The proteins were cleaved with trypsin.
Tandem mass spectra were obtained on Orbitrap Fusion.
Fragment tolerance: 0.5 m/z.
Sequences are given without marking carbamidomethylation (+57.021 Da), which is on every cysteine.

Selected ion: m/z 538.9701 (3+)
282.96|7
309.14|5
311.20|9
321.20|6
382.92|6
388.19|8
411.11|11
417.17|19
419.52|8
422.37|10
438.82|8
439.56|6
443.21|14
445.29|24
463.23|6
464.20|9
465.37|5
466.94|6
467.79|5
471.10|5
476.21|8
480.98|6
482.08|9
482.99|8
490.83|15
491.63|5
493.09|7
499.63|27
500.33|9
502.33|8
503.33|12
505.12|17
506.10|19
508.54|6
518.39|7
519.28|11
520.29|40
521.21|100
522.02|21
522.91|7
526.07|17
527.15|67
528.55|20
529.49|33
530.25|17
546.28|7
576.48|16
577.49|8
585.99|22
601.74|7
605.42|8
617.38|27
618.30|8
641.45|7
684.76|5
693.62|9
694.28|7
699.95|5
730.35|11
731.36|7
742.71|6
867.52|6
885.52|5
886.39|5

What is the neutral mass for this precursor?
1613.888 Da, obtained as 3 × (m/z − 1.00728).

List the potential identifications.
EVEAETLLIATGAVAK
Est. probability: 99%

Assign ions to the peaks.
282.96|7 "none"
309.14|5 "none"
311.20|9 "none"
321.20|6 "none"
382.92|6 "none"
388.19|8 "y4"
411.11|11 "b4-H2O"
417.17|19 "none"
419.52|8 "none"
422.37|10 "y9^2"
438.82|8 "none"
439.56|6 "none"
443.21|14 "b8^2"
445.29|24 "y5"
463.23|6 "none"
464.20|9 "none"
465.37|5 "none"
466.94|6 "none"
467.79|5 "none"
471.10|5 "none"
476.21|8 "none"
480.98|6 "none"
482.08|9 "none"
482.99|8 "none"
490.83|15 "b9-H2O^2"
491.63|5 "none"
493.09|7 "none"
499.63|27 "none"
500.33|9 "none"
502.33|8 "none"
503.33|12 "none"
505.12|17 "none"
506.10|19 "none"
508.54|6 "none"
518.39|7 "none"
519.28|11 "none"
520.29|40 "y11-H2O^2"
521.21|100 "none"
522.02|21 "none"
522.91|7 "none"
526.07|17 "none"
527.15|67 "none"
528.55|20 "none"
529.49|33 "y11^2"
530.25|17 "none"
546.28|7 "y6"
576.48|16 "none"
577.49|8 "none"
585.99|22 "b11^2"
601.74|7 "none"
605.42|8 "b12-H2O^2"
617.38|27 "y7"
618.30|8 "y7 iso1"
641.45|7 "none"
684.76|5 "none"
693.62|9 "none"
694.28|7 "none"
699.95|5 "none"
730.35|11 "y8"
731.36|7 "y8 iso1"
742.71|6 "none"
867.52|6 "none"
885.52|5 "b8"
886.39|5 "none"

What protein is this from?
Thioredoxin reductase (KP509_30G053500, A0A8T2R2E8), residues 148 to 163; it is shared, with other genes numbering 1.

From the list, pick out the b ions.
b8 and b11.

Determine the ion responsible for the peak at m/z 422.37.
The ion y9^2 accounts for m/z 422.37: the last 9 residues (LIATGAVAK), charge 2+.